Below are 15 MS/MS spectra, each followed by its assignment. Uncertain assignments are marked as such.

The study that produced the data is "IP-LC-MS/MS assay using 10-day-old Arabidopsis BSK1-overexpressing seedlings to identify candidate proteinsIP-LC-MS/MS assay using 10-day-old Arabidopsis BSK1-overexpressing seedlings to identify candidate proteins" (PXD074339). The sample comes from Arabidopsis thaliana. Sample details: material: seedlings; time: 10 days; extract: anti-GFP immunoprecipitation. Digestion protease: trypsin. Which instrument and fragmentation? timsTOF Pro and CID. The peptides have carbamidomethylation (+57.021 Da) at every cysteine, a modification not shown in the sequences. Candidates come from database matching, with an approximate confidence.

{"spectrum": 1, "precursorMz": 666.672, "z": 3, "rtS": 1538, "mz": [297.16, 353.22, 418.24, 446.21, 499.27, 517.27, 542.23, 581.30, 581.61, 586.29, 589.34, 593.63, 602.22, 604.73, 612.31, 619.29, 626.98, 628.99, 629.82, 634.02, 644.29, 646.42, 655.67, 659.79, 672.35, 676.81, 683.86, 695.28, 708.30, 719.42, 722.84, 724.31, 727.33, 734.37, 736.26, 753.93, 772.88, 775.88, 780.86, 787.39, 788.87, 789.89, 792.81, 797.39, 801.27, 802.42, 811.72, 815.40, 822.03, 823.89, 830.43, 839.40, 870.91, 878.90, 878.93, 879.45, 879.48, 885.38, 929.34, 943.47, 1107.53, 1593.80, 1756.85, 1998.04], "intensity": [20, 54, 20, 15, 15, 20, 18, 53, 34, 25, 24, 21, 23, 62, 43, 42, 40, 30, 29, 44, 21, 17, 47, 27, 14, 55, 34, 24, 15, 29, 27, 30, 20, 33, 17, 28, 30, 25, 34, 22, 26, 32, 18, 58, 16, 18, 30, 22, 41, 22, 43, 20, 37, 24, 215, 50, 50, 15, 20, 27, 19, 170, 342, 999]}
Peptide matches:
* LKYQLEYEQNRDVGSR (very likely)
PTMs: none
Annotation: [(418.24, "y4"), (586.29, "y14 3+"), (672.35, "y6-NH3"), (676.81, "y11 2+"), (788.87, "y13-NH3 2+"), (797.39, "y13 2+"), (878.93, "y14 2+"), (1593.80, "y13"), (1756.85, "y14")]

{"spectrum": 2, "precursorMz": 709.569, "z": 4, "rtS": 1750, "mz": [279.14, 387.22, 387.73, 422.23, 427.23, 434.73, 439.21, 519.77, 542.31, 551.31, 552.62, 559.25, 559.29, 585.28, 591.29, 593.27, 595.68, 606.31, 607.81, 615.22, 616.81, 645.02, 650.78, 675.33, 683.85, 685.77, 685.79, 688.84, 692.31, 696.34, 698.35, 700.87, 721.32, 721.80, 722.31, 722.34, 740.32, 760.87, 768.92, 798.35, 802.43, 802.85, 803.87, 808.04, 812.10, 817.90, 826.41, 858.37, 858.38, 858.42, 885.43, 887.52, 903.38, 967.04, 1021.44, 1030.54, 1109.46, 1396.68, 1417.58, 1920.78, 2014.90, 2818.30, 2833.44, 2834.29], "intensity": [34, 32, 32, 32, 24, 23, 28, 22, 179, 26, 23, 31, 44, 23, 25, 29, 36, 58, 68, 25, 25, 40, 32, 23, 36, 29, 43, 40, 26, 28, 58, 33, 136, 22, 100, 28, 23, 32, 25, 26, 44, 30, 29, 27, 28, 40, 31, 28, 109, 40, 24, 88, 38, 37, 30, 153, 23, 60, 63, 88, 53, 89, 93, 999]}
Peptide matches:
* RQEKPYIDSNYAADYYHDSEAGSR (very likely)
PTMs: none
Annotation: [(542.31, "b4"), (559.29, "b9 2+"), (607.81, "b10-NH3 2+"), (685.79, "y12 2+"), (688.84, "b11-H2O 2+"), (721.32, "y7"), (802.43, "b6"), (802.85, "y14 2+"), (808.04, "y21 3+"), (817.90, "b14-NH3 2+"), (826.41, "b14 2+"), (858.37, "y8"), (903.38, "y16 2+"), (1021.44, "y9"), (1030.54, "b8"), (1920.78, "y17")]

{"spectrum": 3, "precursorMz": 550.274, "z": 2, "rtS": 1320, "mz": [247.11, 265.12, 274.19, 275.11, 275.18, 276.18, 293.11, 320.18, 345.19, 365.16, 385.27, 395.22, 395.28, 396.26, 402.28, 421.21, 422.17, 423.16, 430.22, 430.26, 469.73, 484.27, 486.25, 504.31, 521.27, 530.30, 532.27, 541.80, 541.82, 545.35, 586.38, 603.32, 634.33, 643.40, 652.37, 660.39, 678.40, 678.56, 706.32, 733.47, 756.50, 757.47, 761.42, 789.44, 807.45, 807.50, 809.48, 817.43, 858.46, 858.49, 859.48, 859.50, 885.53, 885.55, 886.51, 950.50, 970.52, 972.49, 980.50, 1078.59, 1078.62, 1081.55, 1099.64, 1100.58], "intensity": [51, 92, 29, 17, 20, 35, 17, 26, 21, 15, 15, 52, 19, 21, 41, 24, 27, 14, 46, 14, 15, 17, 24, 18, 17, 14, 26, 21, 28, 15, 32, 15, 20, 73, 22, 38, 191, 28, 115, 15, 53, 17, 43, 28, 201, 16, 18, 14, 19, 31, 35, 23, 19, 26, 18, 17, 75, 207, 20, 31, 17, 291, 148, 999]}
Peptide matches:
* EYEEFKVR (very likely)
PTMs: none
Annotation: [(265.12, "a2"), (274.19, "y2"), (275.18, "y4 2+"), (293.11, "b2"), (385.27, "y3-NH3"), (395.22, "y6-H2O 2+"), (402.28, "y3"), (422.17, "b3"), (660.39, "y5-H2O"), (678.40, "y5"), (789.44, "y6-H2O"), (807.45, "y6"), (970.52, "y7")]

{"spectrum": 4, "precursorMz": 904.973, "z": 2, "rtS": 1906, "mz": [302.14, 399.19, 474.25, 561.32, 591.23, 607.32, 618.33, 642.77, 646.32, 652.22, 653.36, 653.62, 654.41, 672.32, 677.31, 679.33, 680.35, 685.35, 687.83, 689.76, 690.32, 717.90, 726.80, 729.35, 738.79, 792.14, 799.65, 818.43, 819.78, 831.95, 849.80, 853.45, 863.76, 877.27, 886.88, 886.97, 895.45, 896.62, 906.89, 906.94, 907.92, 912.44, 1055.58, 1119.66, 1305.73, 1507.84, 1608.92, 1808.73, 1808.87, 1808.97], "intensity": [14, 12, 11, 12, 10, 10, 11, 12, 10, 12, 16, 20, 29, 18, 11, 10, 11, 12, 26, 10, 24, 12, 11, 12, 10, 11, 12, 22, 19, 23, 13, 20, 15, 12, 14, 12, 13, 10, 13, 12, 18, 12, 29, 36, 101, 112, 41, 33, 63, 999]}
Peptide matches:
* AETPAGYPCIRPIHVK (toss-up)
Annotation: [(302.14, "b3"), (399.19, "b4"), (690.32, "b7"), (831.95, "b15 2+"), (1119.66, "y9"), (1507.84, "y13"), (1808.97, "precursor")]

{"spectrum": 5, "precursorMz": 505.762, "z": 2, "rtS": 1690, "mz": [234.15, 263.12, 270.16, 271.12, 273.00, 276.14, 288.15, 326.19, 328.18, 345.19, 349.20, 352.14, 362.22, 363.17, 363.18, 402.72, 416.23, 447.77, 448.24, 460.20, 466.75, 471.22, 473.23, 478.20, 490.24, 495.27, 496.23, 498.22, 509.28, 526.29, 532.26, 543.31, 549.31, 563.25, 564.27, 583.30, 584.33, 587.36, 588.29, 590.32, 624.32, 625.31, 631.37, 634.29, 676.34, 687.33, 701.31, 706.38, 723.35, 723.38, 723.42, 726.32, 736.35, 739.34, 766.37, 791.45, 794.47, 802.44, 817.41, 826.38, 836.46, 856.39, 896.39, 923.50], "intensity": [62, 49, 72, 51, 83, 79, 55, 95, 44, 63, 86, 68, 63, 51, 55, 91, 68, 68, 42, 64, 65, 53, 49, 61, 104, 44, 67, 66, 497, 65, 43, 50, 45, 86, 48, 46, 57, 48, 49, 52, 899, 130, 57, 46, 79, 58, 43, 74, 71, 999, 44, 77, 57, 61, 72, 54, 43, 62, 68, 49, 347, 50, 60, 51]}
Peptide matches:
* SSLVDFQSK (near certain)
PTMs: none
Annotation: [(234.15, "y2"), (345.19, "y3-NH3"), (363.17, "int(FQS)"), (478.20, "int(DFQS)"), (490.24, "int(VDFQ)"), (509.28, "y4"), (624.32, "y5"), (723.38, "y6"), (836.46, "y7"), (923.50, "y8")]

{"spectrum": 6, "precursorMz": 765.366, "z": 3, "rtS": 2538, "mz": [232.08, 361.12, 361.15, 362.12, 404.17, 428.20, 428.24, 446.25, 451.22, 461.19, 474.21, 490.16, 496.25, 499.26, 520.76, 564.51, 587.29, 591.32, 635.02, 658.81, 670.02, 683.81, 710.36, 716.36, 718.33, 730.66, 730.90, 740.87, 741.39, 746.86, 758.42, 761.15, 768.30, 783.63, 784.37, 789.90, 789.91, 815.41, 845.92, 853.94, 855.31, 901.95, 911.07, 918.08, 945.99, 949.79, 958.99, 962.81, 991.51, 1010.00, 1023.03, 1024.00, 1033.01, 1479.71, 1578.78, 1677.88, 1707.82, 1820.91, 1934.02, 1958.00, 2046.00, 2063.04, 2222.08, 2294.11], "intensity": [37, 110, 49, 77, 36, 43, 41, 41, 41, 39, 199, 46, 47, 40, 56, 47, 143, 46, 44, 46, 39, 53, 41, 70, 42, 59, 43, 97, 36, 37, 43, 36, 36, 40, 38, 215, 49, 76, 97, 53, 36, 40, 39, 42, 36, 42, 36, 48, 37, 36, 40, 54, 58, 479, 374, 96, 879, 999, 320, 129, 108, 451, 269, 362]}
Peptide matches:
* ACELLEVNPEDAVHVGDDRR (very likely)
PTMs: only the fixed ones
Annotation: [(232.08, "b2"), (361.12, "b3"), (428.24, "y3-H2O"), (446.25, "y3"), (474.21, "b4"), (587.29, "b5"), (789.90, "y14 2+"), (815.41, "b7"), (901.95, "y16-H2O 2+"), (958.99, "y17-NH3 2+"), (1023.03, "y18-H2O 2+"), (1479.71, "y13"), (1578.78, "y14"), (1707.82, "y15"), (1820.91, "y16"), (1934.02, "y17"), (2046.00, "y18-NH3"), (2063.04, "y18"), (2294.11, "precursor")]

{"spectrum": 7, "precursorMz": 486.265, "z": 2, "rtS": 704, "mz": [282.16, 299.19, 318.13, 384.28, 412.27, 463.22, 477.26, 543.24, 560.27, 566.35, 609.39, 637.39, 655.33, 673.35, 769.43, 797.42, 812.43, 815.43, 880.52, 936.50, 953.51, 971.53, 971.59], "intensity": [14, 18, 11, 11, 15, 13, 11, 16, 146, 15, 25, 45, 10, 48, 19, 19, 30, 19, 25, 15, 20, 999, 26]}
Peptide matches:
* AARLPGACR (near certain)
PTMs: only the fixed ones
Protein match: Non-specific lipid-transfer protein 5 (LTP5, Q9XFS7)
Residues: 93-101
Annotation: [(282.16, "b3-NH3"), (299.19, "b3"), (318.13, "y2-NH3"), (384.28, "a4"), (412.27, "b4"), (463.22, "y4"), (477.26, "precursor-H2O 2+"), (543.24, "y5-NH3"), (560.27, "y5"), (566.35, "b6"), (609.39, "a7"), (637.39, "b7"), (673.35, "y6"), (769.43, "a8"), (797.42, "b8"), (812.43, "y7-NH3"), (971.53, "precursor")]

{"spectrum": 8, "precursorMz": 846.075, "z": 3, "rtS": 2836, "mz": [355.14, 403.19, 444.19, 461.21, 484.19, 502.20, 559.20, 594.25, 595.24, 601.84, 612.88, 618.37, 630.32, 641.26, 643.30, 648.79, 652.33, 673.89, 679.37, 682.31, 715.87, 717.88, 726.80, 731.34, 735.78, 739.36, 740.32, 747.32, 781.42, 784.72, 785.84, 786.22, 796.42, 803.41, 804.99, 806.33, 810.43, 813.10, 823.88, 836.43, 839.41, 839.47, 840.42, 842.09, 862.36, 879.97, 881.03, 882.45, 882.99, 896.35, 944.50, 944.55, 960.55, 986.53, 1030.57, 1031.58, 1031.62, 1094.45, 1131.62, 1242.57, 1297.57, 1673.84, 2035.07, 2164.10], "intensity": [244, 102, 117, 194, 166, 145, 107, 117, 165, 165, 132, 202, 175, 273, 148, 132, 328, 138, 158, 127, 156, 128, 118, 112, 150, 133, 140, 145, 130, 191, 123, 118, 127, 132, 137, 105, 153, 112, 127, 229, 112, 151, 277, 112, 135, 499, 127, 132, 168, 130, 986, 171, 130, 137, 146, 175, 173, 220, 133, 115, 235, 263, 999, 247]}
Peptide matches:
* EGWEFEAASVVEDVKKNPDSATK (toss-up)
Annotation: [(355.14, "b3-H2O"), (484.19, "b4-H2O"), (502.20, "b4"), (601.84, "y11 2+"), (715.87, "y13 2+"), (840.42, "precursor-NH3 3+"), (879.97, "y17 2+"), (944.50, "y18 2+"), (2035.07, "y19"), (2164.10, "y20")]

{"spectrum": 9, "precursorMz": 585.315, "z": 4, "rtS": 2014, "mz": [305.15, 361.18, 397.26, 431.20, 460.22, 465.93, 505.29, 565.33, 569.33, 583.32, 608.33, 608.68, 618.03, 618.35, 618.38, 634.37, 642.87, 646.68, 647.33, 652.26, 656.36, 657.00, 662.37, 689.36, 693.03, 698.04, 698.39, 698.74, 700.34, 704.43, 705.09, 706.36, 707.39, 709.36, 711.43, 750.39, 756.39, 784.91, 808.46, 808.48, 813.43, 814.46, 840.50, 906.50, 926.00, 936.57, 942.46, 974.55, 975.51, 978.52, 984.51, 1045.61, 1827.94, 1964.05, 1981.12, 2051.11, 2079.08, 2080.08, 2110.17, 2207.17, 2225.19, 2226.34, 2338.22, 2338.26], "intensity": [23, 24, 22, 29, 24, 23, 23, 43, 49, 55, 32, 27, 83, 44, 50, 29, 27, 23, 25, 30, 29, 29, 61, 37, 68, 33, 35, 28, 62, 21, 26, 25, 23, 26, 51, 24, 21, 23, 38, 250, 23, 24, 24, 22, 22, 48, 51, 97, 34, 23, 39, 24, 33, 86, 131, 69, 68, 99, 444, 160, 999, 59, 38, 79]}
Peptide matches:
* IDEEGRIIEFAEKPKGEHLK (very likely)
PTMs: none
Annotation: [(397.26, "y3"), (565.33, "y5-H2O"), (583.32, "y5"), (618.03, "y16 3+"), (662.37, "int(PKGEHL)"), (698.39, "y12-NH3 2+"), (700.34, "b6"), (711.43, "y6"), (808.46, "y7"), (813.43, "b7"), (936.57, "y8"), (1964.05, "y17-NH3"), (1981.12, "y17"), (2079.08, "b18"), (2080.08, "b18 isotope"), (2110.17, "y18"), (2207.17, "y19-H2O"), (2225.19, "y19"), (2338.26, "precursor")]

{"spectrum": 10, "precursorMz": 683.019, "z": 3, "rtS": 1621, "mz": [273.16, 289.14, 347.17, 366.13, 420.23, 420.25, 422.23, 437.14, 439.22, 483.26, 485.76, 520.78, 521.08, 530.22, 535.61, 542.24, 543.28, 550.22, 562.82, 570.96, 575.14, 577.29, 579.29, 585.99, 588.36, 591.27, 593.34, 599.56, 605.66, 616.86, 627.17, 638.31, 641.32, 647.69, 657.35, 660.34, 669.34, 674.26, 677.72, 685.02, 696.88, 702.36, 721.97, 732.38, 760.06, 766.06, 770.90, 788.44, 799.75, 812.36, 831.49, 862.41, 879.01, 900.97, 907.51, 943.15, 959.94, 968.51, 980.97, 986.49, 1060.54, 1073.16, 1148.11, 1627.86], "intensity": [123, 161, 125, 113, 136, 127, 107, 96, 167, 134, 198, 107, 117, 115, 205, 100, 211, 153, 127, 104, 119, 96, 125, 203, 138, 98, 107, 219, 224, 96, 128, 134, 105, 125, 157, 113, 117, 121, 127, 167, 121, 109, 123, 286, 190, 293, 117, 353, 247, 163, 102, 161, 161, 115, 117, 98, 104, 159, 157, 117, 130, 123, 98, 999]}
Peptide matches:
* FSGKPTEDVVQAKENELR (toss-up)
Annotation: [(420.23, "b4"), (485.76, "y8-NH3 2+"), (585.99, "y15 3+"), (593.34, "y10 2+"), (660.34, "y5"), (788.44, "y6"), (862.41, "b8"), (1060.54, "b10"), (1627.86, "y14")]

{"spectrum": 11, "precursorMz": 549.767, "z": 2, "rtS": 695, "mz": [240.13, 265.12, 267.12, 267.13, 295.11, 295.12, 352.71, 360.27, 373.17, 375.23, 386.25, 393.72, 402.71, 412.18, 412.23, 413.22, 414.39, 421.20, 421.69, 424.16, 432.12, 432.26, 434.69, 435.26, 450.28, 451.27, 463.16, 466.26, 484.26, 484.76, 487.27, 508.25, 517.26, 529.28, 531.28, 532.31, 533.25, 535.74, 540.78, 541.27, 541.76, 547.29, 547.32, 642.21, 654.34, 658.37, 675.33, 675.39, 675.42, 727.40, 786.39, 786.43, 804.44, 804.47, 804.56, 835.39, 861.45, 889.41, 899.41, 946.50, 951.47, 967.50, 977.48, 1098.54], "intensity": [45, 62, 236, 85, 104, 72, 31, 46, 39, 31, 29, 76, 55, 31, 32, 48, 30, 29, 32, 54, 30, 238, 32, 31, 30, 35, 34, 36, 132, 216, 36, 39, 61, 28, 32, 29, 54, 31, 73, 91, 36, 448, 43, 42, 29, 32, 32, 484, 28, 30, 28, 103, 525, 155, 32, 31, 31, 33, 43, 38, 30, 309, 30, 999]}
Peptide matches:
* MYEKDGISR (near certain)
PTMs: none
Annotation: [(267.12, "a2"), (295.11, "b2"), (375.23, "y3"), (393.72, "y7-H2O 2+"), (402.71, "y7 2+"), (424.16, "b3"), (432.26, "y4"), (484.26, "y8 2+"), (529.28, "y5-H2O"), (547.29, "y5"), (658.37, "y6-NH3"), (675.39, "y6"), (786.43, "y7-H2O"), (804.44, "y7"), (967.50, "y8"), (1098.54, "precursor")]

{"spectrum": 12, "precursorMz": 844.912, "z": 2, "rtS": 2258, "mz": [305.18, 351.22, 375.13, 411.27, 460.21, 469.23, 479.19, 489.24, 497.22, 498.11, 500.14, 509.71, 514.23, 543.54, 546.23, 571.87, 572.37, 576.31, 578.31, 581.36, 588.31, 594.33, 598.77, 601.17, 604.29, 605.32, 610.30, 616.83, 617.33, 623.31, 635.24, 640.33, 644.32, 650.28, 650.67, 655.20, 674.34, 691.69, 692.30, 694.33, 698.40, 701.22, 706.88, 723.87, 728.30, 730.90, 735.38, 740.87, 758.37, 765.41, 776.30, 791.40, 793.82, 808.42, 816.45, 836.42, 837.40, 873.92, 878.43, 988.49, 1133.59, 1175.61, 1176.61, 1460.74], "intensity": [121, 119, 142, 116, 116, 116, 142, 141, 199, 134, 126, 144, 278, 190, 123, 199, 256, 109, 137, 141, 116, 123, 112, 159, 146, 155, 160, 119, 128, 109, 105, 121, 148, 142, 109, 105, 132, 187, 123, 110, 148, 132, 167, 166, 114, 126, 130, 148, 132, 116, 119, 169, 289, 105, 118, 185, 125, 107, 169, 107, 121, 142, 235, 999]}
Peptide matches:
* NNPTSPSLLCCNALK (toss-up)
Annotation: [(514.23, "b5"), (623.31, "y11-NH3 2+"), (878.43, "y7"), (1175.61, "y10"), (1460.74, "y13")]

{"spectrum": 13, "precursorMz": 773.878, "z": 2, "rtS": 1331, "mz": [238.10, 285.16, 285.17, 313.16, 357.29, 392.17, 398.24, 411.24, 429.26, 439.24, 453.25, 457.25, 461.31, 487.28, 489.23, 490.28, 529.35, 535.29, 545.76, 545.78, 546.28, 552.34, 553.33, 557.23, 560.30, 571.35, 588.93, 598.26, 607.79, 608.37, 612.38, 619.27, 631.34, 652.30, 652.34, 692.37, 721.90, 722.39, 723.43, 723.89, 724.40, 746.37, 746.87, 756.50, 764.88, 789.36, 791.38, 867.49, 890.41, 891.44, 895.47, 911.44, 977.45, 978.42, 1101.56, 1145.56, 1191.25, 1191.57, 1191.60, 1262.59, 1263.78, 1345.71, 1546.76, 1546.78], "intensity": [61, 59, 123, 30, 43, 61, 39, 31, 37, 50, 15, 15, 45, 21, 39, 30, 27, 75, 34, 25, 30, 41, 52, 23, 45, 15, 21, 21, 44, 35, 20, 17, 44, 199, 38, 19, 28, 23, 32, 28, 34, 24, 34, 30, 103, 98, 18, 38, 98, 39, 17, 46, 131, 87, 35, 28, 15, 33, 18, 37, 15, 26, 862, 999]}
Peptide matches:
* GQVATLSTHPYGCR (very likely)
PTMs: only the fixed ones
Annotation: [(285.16, "b3"), (392.17, "y3"), (489.23, "y8 2+"), (545.76, "y9 2+"), (652.30, "y5"), (764.88, "precursor-H2O 2+"), (789.36, "y6"), (890.41, "y7"), (895.47, "b9"), (977.45, "y8"), (1191.57, "y10"), (1262.59, "y11"), (1546.76, "precursor")]

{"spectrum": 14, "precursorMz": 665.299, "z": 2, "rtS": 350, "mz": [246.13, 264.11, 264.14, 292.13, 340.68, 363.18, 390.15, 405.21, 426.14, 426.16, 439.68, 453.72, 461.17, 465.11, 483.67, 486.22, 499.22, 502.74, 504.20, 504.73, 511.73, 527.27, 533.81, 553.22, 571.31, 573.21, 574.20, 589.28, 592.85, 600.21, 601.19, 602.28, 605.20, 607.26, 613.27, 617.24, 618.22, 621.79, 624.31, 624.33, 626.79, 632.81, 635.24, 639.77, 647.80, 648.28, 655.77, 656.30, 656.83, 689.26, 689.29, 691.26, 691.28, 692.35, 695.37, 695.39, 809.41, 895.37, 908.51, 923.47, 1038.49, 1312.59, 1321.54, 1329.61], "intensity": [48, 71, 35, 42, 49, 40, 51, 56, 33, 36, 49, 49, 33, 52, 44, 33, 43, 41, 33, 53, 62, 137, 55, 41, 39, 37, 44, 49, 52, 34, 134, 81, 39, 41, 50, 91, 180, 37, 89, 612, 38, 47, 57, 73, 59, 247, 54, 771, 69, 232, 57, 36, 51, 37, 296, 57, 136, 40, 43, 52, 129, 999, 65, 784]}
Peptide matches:
* QYDNNAPHQSR (near certain)
PTMs: none
Annotation: [(292.13, "b2"), (363.18, "int(PHQ)"), (405.21, "y7 2+"), (453.72, "y8-NH3 2+"), (527.27, "y4"), (617.24, "b5-H2O"), (618.22, "b5-NH3"), (624.33, "y5"), (635.24, "b5"), (656.30, "precursor-H2O 2+"), (689.26, "b6-NH3"), (695.37, "y6"), (809.41, "y7"), (923.47, "y8"), (1038.49, "y9"), (1329.61, "precursor")]

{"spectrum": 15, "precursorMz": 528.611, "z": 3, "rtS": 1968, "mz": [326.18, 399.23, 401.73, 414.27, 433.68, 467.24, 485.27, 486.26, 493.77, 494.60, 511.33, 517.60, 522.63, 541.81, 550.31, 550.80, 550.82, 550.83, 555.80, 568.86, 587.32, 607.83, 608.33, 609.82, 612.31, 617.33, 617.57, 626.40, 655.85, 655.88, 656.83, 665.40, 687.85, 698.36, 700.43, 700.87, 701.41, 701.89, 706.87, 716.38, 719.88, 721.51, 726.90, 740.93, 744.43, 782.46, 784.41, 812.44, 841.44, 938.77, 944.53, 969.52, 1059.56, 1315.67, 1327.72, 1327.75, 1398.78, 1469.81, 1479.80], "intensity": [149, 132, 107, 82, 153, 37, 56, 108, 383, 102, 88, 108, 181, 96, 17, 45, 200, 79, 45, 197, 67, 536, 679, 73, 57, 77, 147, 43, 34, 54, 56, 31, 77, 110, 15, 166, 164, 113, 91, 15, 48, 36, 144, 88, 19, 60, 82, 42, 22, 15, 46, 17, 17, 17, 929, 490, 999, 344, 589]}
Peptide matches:
* NAALDLWDEPKRR (very likely)
PTMs: none
Annotation: [(467.24, "b5-H2O"), (485.27, "y7-NH3 2+"), (493.77, "y7 2+"), (522.63, "precursor-H2O 3+"), (550.31, "y8 2+"), (607.83, "y9 2+"), (608.33, "y9 2+ isotope"), (655.85, "y10-NH3 2+"), (726.90, "y12-NH3 2+"), (782.46, "y6-H2O"), (784.41, "b7"), (969.52, "y7-NH3"), (1327.72, "y10"), (1398.78, "y11"), (1469.81, "y12")]